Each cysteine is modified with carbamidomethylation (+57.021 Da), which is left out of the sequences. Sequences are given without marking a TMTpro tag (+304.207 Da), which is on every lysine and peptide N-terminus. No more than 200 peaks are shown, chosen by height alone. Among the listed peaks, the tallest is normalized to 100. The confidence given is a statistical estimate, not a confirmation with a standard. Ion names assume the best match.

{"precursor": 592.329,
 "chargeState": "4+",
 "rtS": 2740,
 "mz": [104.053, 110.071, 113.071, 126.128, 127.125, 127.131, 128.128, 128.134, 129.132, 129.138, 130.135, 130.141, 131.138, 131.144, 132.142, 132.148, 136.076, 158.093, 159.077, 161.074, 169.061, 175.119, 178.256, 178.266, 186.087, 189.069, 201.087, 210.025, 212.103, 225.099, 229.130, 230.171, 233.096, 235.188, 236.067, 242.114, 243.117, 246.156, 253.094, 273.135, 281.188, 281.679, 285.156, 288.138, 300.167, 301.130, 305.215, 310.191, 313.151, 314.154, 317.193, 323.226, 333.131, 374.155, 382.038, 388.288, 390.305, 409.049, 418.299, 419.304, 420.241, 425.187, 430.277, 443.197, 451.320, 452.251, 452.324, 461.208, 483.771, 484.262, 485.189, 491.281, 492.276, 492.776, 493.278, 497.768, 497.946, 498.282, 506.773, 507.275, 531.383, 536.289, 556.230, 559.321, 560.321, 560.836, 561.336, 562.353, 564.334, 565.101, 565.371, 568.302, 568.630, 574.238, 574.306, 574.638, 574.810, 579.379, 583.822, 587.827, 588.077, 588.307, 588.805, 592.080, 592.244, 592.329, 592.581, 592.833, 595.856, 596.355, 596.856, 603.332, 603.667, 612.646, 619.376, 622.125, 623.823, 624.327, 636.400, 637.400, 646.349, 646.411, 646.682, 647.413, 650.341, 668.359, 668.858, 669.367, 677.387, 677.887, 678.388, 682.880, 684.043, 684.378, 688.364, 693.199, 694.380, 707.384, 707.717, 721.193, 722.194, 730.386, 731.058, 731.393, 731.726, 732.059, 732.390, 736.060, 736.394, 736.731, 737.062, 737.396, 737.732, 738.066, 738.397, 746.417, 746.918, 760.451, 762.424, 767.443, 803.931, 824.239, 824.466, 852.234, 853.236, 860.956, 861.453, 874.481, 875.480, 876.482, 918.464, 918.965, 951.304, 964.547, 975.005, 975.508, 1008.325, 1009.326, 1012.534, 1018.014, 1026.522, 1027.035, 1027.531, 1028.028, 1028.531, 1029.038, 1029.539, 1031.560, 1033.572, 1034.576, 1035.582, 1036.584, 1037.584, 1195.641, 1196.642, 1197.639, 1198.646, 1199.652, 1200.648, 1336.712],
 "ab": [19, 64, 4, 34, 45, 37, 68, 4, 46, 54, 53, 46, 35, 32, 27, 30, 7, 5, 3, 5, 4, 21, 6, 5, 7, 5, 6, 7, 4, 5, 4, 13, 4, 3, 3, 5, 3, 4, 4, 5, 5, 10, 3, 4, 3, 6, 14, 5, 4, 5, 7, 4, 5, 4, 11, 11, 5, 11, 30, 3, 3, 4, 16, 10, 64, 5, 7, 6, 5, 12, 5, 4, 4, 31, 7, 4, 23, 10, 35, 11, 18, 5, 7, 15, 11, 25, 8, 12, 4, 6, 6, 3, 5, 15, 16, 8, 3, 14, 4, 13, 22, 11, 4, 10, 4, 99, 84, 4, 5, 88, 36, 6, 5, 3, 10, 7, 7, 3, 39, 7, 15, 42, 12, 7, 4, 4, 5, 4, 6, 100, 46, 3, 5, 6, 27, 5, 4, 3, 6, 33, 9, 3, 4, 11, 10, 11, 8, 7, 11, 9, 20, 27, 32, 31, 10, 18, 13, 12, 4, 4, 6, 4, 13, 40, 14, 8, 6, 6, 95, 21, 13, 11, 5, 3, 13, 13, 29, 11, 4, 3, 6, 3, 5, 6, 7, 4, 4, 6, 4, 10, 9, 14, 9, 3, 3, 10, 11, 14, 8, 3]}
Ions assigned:
175.119  y1
246.156  y2
317.193  y3
430.277  y4
559.321  y5
688.364  y6
560.836  y7++
596.355  y8++
677.887  y9++
746.417  y10++
497.946  y10+++
803.931  y11++
536.289  y11+++
860.956  y12++
574.306  y12+++
918.464  y13++
612.646  y13+++
975.005  y14++
650.341  y14+++
418.299  b1
531.383  b2
646.411  b3
760.451  b4
875.480  b5
1012.534  b6
506.773  b6++
588.307  b7++
623.823  b8++
603.332  b10+++
646.349  b11+++
684.043  b12+++
707.717  b13+++
731.393  b14+++
158.093  y1-NH3
229.130  y2-NH3
300.167  y3-NH3
497.768  b6-H2O++
390.305  a1
587.827  parent-H2O++++
588.077  parent-NH3++++
592.329  parent++++
225.099  int(DH-CO)
253.094  int(DH)
273.135  int(HY-CO)
301.130  int(HY)
562.353  int(KE)
110.071  imm(H)
136.076  imm(Y)
305.215  cleaved tag
126.128  reporter ion
127.125  reporter ion
127.131  reporter ion
128.128  reporter ion
128.134  reporter ion
129.132  reporter ion
129.138  reporter ion
130.135  reporter ion
130.141  reporter ion
131.138  reporter ion
131.144  reporter ion
132.142  reporter ion
132.148  reporter ion
419.304  b1 13C
498.282  y10+++ 13C
507.275  b6++ 13C
560.321  y5 13C
561.336  y7++ 13C
574.638  y12+++ 13C
588.805  b7++ 13C
592.581  parent++++ 13C
592.833  parent++++ 13C2
596.856  y8++ 13C
603.667  b10+++ 13C
624.327  b8++ 13C
646.682  b11+++ 13C
647.413  b3 13C
678.388  y9++ 13C
684.378  b12+++ 13C
731.726  b14+++ 13C
732.059  b14+++ 13C2
732.390  b14+++ 13C3
746.918  y10++ 13C
861.453  y12++ 13C
876.482  b5 13C
918.965  y13++ 13C
975.508  y14++ 13C
Proposed peptide: LIDNDHYAKEEIAAR (0.99)
Modified residues: only the fixed ones
Formula: C92[13C]14H170N24[15N]4O32
Monoisotopic mass: 2365.2887 Da
Matched intensity: 65%
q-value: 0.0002
Protein's organism: Mus musculus
Measured neutral mass: 2365.287 Da
Residues the ladder does not order: none

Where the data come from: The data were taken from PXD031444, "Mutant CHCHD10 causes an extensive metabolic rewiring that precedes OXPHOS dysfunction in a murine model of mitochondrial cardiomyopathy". Species sampled: Mus musculus. Experimental condition: material: heart. Cleaved with trypsin. Precursors were fragmented using HCD; instrument: Orbitrap Fusion Lumos.